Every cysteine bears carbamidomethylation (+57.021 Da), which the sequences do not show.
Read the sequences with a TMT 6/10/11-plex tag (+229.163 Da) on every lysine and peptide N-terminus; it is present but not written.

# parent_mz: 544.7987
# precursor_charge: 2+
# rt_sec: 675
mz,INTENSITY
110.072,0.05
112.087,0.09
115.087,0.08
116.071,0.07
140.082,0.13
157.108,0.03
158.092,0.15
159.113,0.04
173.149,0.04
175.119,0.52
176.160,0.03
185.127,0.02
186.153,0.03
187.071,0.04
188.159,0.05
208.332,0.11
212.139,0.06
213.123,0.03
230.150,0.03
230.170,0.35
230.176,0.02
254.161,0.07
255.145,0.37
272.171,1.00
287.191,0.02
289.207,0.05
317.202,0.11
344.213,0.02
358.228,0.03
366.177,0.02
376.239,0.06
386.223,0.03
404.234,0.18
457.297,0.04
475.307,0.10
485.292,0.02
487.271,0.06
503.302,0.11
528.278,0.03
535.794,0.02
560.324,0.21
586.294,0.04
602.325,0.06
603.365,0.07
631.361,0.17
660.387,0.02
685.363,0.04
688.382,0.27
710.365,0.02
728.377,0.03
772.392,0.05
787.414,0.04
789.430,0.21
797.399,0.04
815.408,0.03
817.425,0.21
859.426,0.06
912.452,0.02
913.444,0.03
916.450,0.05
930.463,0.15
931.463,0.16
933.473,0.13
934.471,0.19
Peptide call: SSVGAGEPR
Assignment confidence: confident
Calculated monoisotopic mass: 1087.5825 Da
Mass error: +0.3 ppm
Intensity explained: 69%
Neutral mass: 1087.583 Da
Labelled peaks:
175.119: y(1)
272.171: y(2)
586.294: y(6)
685.363: y(7)
772.392: y(8)
317.202: b(1)
404.234: b(2)
503.302: b(3)
560.324: b(4)
631.361: b(5)
688.382: b(6)
817.425: b(7)
157.108: y(1)-H2O
158.092: y(1)-NH3
254.161: y(2)-H2O
255.145: y(2)-NH3
386.223: b(2)-H2O
485.292: b(3)-H2O
289.207: a(1)
376.239: a(2)
475.307: a(3)
603.365: a(5)
660.387: a(6)
789.430: a(7)
535.794: prec-H2O(2+)
187.071: internal-GE
112.087: imm(R-NH3)
230.170: whole tag

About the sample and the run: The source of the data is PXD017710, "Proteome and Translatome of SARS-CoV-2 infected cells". Sample organism: Homo sapiens. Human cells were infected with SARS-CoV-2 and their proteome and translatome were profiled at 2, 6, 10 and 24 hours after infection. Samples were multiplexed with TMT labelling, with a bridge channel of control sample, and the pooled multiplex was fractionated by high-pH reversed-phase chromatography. Recorded for this sample: run type: fraction series; material: cells; fraction: 2. Cleavage enzyme: trypsin. Spectra were recorded on Q Exactive HF using HCD fragmentation.